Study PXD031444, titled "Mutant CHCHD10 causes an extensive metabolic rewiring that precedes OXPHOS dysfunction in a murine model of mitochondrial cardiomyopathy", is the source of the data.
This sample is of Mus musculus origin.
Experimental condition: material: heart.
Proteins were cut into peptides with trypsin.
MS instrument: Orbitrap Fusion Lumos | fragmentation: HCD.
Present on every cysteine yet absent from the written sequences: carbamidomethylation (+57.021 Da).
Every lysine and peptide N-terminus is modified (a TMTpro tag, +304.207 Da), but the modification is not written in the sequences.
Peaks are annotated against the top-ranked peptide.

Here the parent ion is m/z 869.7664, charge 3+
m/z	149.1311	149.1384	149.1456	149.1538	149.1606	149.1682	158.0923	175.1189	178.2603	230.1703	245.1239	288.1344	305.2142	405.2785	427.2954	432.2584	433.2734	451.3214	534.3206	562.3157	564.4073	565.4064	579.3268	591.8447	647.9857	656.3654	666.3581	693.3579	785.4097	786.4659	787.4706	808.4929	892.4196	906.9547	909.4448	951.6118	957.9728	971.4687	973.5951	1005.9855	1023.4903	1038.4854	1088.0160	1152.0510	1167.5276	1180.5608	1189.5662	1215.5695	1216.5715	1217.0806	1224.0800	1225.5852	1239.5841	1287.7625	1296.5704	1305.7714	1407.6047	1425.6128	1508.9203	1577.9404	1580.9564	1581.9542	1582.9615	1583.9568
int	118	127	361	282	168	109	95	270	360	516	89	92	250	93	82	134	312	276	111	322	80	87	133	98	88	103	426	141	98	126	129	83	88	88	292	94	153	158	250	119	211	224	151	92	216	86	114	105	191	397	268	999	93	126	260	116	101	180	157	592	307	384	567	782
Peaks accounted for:
175.1189	y1 +R
432.2584	y4 +GLS
579.3268	y5 +F
666.3581	y6 +S
909.4448	y8 +NE
1038.4854	y9 +E
1167.5276	y10 +E
1296.5704	y11 +E
1425.6128	y12 +E
957.9728	y14++ +GK
1023.4903	y15++ +M
1088.0160	y16++ +E
433.2734	b1 +Q
562.3157	b2 +E
693.3579	b3 +M
591.8447	b5++ +GK
656.3654	b6++ +E
785.4097	b8++ +EE
906.9547	b10++ +EN
971.4687	b11++ +E
1217.0806	b16++
158.0923	y1-NH3
245.1239	y2-NH3
892.4196	y8-NH3
1407.6047	y12-H2O
1005.9855	b12-H2O++
405.2785	a1
534.3206	a2
305.2142	cleaved tag
Best match: QEMGKEEEENESFGLSR (99%)
PTMs: only the fixed ones
Molecular formula: C97[13C]14H177N25[15N]4O40S
Mass error: -0.2 ppm
Matched intensity: 39%
Cleavages seen: 13 of 16
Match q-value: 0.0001
Protein: Nexilin (Nexn, Q7TPW1)
Order not shown by the fragments: G4-K5, G14-S16